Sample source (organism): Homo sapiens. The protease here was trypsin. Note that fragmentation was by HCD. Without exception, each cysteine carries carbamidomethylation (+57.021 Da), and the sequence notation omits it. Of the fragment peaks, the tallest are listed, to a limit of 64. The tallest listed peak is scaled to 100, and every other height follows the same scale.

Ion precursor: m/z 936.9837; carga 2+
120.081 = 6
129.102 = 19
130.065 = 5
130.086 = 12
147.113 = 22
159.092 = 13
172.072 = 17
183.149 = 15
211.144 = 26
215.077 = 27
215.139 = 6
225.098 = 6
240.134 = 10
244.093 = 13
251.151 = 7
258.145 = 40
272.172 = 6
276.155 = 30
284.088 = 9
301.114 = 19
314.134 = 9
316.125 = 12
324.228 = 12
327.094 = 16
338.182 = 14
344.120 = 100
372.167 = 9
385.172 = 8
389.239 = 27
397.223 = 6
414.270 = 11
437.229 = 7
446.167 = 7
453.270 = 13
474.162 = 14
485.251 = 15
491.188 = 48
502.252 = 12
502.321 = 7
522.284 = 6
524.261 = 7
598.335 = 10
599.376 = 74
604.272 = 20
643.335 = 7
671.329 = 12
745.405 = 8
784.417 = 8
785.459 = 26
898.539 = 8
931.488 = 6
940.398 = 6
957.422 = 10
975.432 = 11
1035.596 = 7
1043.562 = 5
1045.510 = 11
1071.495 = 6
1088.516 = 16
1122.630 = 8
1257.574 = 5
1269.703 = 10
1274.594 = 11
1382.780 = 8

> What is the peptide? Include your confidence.
(+43.01)-GNEFLFSHLWPLIEK, probability 99%

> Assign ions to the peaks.
b3 at 344.120 | y5 at 599.376 | b4 at 491.188 | y2-18 at 258.145 | y2 at 276.155 | y3 at 389.239 | b2 at 215.077 | y6 at 785.459 | PL internal at 211.144 | y1 at 147.113 | b5 at 604.272 | y1-18 at 129.102 | b3-17 at 327.094 | b9 at 1088.516 | PL-28 internal at 183.149 | LFSH internal at 485.251 | SHL internal at 338.182 | b4-17 at 474.162 | NE internal at 244.093 | PLIE internal at 453.270 | immonium W at 159.092 | a3 at 316.125 | y1-17 at 130.086 | PLI internal at 324.228 | b8 at 975.432 | b10 at 1274.594 | b8-18 at 957.422 | y10 at 1269.703 | FSH internal at 372.167 | y9 at 1122.630 | y11 at 1382.780 | y7 at 898.539 | y4 at 502.321 | SHLW internal at 524.261 | y8 at 1035.596 | HL internal at 251.151 | HLW internal at 437.229 | b9-17 at 1071.495 | immonium F at 120.081 | LWP internal at 397.223 | SH internal at 225.098 | b10-17 at 1257.574

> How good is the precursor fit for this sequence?
From the calculated m/z, 936.9858, an error of -2.2 ppm follows.

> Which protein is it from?
Isoamyl acetate-hydrolyzing esterase 1 homolog (IAH1, Q2TAA2), residues 204 to 218.

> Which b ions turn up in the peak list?
b2, b3, b4, b5, b8, b9 and b10.